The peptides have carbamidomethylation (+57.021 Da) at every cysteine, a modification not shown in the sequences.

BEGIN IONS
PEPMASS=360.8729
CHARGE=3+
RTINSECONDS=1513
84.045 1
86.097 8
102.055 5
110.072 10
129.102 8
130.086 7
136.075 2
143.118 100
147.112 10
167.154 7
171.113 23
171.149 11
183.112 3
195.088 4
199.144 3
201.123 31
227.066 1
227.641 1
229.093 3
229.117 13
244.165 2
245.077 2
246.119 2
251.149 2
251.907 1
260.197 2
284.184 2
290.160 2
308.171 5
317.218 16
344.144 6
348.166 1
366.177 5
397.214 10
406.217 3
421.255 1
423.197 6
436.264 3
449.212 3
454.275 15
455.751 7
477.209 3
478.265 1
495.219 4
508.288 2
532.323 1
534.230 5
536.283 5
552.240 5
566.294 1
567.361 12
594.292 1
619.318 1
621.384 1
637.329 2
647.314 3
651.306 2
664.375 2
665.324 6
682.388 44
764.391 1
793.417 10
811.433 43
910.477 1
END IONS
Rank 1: AVVEDLHGLK, probability 99%
Precursor mass error: -0.6 ppm; Matched intensity: 87%; Cleavages seen: 8 of 9
Peak assignments:
147.112: y1
260.197: y2
317.218: y3
454.275: y4
227.641: y4++
567.361: y5
284.184: y5++
682.388: y6
811.433: y7
406.217: y7++
455.751: y8++
171.113: b2
764.391: b7
129.102: y1-H2O
130.086: y1-NH3
436.264: y4-H2O
664.375: y6-H2O
793.417: y7-H2O
397.214: y7-H2O++
143.118: a2
171.149: internal VV-CO
195.088: internal HG
199.144: internal VV
201.123: internal VE-CO
227.066: internal ED-H2O
229.117: internal VE
245.077: internal ED
251.149: internal LH
308.171: internal LHG
344.144: internal VED
366.177: internal DLH
421.255: internal LHGL
423.197: internal DLHG
495.219: internal EDLH
84.045: imm. E-H2O
86.097: imm. L/I
102.055: imm. E
110.072: imm. H

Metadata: Material from Sordaria macrospora was analysed. The sample: strain: R19027 (wild type); genotype: wild type; genome: PRJNA391581; material: mycelium; time: 7 days; medium: BMM liquid medium; method: trypsin digestion, pH 8. The protease here was trypsin.